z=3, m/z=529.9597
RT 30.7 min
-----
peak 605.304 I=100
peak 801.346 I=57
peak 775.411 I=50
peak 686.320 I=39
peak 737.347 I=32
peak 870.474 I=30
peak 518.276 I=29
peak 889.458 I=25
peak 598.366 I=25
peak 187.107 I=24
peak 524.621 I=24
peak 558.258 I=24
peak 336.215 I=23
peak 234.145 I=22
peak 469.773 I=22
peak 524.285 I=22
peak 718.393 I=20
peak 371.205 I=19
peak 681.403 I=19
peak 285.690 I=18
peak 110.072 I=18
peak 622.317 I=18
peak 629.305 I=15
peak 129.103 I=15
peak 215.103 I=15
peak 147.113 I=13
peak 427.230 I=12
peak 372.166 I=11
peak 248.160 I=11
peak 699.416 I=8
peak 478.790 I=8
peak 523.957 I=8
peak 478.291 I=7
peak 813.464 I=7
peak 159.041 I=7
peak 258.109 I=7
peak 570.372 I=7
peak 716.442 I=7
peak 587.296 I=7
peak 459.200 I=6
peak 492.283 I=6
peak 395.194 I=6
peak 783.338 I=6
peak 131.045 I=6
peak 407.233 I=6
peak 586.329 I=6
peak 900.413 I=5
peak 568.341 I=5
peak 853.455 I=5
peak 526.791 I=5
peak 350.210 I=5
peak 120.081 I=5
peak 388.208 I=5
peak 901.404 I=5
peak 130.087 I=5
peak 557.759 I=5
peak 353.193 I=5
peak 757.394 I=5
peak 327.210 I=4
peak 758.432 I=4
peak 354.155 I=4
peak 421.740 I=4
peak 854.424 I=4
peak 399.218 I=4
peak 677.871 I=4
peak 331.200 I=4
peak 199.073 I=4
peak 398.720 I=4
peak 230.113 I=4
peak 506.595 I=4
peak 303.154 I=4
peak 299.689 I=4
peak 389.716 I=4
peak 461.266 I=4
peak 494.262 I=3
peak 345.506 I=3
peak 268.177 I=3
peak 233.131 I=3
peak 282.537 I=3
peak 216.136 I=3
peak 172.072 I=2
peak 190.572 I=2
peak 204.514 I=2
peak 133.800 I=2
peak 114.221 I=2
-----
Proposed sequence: KREALTNGLSFHSK (confidence 99%)
Modifications: none
Calculated monoisotopic mass: 1586.8529 Da
Precursor mass error: +2.8 ppm
Intensity explained: 57%
Bond coverage: 9 of 13
Assigned peaks: {"147.113": "y(1)", "234.145": "y(2)", "371.205": "y(3)", "518.276": "y(4)", "605.304": "y(5)", "303.154": "y(5)^2", "718.393": "y(6)", "775.411": "y(7)", "388.208": "y(7)^2", "889.458": "y(8)", "598.366": "b(5)", "299.689": "b(5)^2", "699.416": "b(6)", "350.210": "b(6)^2", "813.464": "b(7)", "407.233": "b(7)^2", "870.474": "b(8)", "492.283": "b(9)^2", "677.871": "b(12)^2", "129.103": "y(1)-H2O", "130.087": "y(1)-NH3", "216.136": "y(2)-H2O", "353.193": "y(3)-H2O", "587.296": "y(5)-H2O", "757.394": "y(7)-H2O", "268.177": "b(2)-NH3", "681.403": "b(6)-H2O", "398.720": "b(7)-NH3^2", "853.455": "b(8)-NH3", "427.230": "b(8)-NH3^2", "526.791": "b(10)-H2O^2", "570.372": "a(5)", "523.957": "parent-H2O^3", "524.285": "parent-NH3^3", "172.072": "int NG", "354.155": "int SFH-H2O", "372.166": "int SFH", "459.200": "int SFHS", "110.072": "Imm-H", "120.081": "Imm-F", "524.621": "parent-NH3^3 13C"}

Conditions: Sample source (organism): Homo sapiens. Experimental condition: strain: U2OS; extract: His10-SUMO-2 conjugate purification (denaturing). Digestion: trypsin. Fragmentation | HCD.